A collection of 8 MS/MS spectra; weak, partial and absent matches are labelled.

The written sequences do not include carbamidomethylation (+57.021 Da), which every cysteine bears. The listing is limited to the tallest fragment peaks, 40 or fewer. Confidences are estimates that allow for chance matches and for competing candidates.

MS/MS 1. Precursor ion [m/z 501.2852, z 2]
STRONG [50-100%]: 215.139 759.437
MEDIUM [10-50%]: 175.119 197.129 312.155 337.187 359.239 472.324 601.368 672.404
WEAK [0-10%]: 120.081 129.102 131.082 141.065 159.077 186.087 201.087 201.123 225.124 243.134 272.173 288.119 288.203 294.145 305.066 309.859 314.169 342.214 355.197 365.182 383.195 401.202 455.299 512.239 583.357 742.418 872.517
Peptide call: ELSAELALR
Probability: 99%
Peaks accounted for: 175.12 y1+ | 288.20 y2+ | 359.24 y3+ | 472.32 y4+ | 601.37 y5+ | 672.40 y6+ | 759.44 y7+ | 872.52 y8+ | 243.13 b2+ | 401.20 b4+ | 342.21 y3-NH3+ | 455.30 y4-NH3+ | 583.36 y5-H2O+ | 225.12 b2-H2O+ | 312.16 b3-H2O+ | 383.20 b4-H2O+ | 512.24 b5-H2O+ | 215.14 a2+ | 131.08 internal SA-CO | 141.07 internal SA-H2O | 159.08 internal SA | 201.09 internal AE | 201.12 internal LS | 288.12 internal SAE | 314.17 internal AEL

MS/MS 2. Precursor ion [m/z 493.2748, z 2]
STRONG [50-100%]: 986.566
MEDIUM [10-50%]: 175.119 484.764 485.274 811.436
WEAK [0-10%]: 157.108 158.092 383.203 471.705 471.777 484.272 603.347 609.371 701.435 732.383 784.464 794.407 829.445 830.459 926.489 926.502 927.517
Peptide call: RPELISDR
Probability: 99%
Peaks accounted for: 175.12 y1+ | 603.35 y5+ | 732.38 y6+ | 829.45 y7+ | 383.20 b3+ | 609.37 b5+ | 811.44 b7+ | 157.11 y1-H2O+ | 158.09 y1-NH3+ | 794.41 b7-NH3+ | 484.27 parent-H2O++ | 484.76 parent-NH3++

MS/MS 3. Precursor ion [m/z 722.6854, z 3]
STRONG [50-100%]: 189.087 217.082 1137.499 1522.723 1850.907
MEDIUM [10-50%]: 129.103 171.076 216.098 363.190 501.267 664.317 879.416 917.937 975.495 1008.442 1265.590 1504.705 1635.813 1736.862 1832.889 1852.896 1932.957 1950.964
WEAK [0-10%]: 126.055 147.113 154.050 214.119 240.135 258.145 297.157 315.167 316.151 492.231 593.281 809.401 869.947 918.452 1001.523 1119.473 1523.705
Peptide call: SEVNTLGSIKEESQATESEK
Probability: 99%
Peaks accounted for: 147.11 y1+ | 363.19 y3+ | 492.23 y4+ | 593.28 y5+ | 664.32 y6+ | 879.42 y8+ | 1008.44 y9+ | 1137.50 y10+ | 1265.59 y11+ | 1522.72 y14+ | 1635.81 y15+ | 1736.86 y16+ | 1850.91 y17+ | 975.50 y18++ | 217.08 b2+ | 316.15 b3+ | 129.10 y1-H2O+ | 258.15 y2-H2O+ | 1119.47 y10-H2O+ | 1504.71 y14-H2O+ | 809.40 y15-H2O++ | 1832.89 y17-H2O+ | 1932.96 y18-NH3+ | 189.09 a2+ | 214.12 internal VN | 216.10 internal NT | 297.16 internal VNT-H2O | 315.17 internal VNT

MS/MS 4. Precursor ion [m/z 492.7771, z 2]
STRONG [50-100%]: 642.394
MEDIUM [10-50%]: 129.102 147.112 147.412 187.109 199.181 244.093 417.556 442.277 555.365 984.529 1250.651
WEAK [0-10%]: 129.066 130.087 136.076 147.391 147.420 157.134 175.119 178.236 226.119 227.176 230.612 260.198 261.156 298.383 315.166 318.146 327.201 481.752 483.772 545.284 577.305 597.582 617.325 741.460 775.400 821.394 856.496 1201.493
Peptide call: GADVSLPAVR
Probability: 99%
Peaks accounted for: 175.12 y1+ | 442.28 y4+ | 555.37 y5+ | 642.39 y6+ | 741.46 y7+ | 856.50 y8+ | 129.07 b2+ | 244.09 b3+ | 483.77 parent-H2O++

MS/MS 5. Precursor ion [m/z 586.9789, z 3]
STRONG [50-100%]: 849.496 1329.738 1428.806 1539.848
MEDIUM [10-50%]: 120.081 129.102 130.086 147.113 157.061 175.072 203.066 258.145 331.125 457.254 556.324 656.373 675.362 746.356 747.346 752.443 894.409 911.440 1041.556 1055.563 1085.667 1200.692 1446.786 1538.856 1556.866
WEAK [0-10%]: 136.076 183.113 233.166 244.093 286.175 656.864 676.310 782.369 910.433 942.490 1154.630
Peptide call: SDQVEDSIRVEILQK
Probability: 90%
Peaks accounted for: 147.11 y1+ | 1085.67 y9+ | 1200.69 y10+ | 1329.74 y11+ | 1428.81 y12+ | 1556.87 y13+ | 203.07 b2+ | 331.13 b3+ | 129.10 y1-H2O+ | 130.09 y1-NH3+ | 258.15 y2-NH3+ | 656.37 y11-H2O++ | 656.86 y11-NH3++ | 1538.86 y13-H2O+ | 1539.85 y13-NH3+ | 175.07 a2+ | 244.09 internal DQ

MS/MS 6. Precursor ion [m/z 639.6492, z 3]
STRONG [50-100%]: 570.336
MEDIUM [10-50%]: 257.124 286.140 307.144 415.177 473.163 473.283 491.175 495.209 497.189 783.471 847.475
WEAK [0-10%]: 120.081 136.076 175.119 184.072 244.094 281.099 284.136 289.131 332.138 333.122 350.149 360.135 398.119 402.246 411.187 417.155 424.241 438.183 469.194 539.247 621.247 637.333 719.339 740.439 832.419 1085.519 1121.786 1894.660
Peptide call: QDLAQYIDDDGLPAVGAR
Probability: 90%
Peaks accounted for: 175.12 y1+ | 402.25 y4+ | 473.28 y5+ | 570.34 y6+ | 740.44 y8+ | 1085.52 y11+ | 244.09 b2+ | 719.34 b6+ | 832.42 b7+ | 411.19 b4-NH3+ | 539.25 b5-NH3+ | 286.14 internal DGL | 136.08 imm(Y)

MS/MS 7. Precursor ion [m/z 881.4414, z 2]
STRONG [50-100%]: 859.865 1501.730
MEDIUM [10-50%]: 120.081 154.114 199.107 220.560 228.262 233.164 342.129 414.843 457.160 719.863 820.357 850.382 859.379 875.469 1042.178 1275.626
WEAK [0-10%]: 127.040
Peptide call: LFPEDDGIEM[Oxidation]TPILR
Probability: 60%
Lower-ranked matches: another sequence or form (prob. 40%)
Peaks accounted for: 875.47 y7+ | 1275.63 y11+ | 1501.73 y13+ | 233.16 a2+ | 199.11 internal TP | 342.13 internal PED | 457.16 internal PEDD | 120.08 imm(F)

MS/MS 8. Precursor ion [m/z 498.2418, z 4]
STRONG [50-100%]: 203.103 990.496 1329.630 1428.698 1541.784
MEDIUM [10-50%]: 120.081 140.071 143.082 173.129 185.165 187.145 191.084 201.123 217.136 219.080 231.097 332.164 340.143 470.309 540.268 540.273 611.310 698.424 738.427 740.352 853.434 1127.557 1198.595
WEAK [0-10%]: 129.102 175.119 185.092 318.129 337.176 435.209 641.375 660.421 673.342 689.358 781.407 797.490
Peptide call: TESMLVMAHHLEAPHMR
Probability: 99%
Peaks accounted for: 175.12 y1+ | 540.27 y4+ | 611.31 y5+ | 740.35 y6+ | 853.43 y7+ | 990.50 y8+ | 1127.56 y9+ | 1198.60 y10+ | 1329.63 y11+ | 1428.70 y12+ | 1541.78 y13+ | 231.10 b2+ | 318.13 b3+ | 203.10 a2+ | 191.08 internal SM-CO | 219.08 internal SM | 332.16 internal SML | 340.14 internal MAH

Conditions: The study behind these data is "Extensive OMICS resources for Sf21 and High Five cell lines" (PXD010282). Organisms in this study: Spodoptera frugiperda and Trichoplusia ni. Digestion protease: trypsin. Where isotope peaks gave a fragment's charge, it was converted to its singly charged m/z.